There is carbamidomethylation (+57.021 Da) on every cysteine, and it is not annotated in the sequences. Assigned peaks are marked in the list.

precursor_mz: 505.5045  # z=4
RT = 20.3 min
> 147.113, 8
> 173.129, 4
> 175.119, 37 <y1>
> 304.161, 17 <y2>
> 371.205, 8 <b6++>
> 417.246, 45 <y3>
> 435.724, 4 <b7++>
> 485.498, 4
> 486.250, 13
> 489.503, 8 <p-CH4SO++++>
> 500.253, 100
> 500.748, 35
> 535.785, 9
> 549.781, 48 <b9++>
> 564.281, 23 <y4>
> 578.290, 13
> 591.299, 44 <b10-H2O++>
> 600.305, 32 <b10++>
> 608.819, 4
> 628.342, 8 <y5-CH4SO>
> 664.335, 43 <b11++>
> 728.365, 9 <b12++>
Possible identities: {"LRAERDEEVTQQM(+15.99)LER": "confident, 99%"}
Monoisotopic mass: 2017.9851 Da
Error: +1.9 ppm
Intensity explained: 63%
Bonds covered: 9 of 15
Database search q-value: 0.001
Order not fixed by the main ion series: L1-D6, E8-V9

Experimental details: Sample details: organism: Homo sapiens; material: dental calculus (ancient). Protease for the digest: trypsin. The peptides were measured on Q Exactive HF.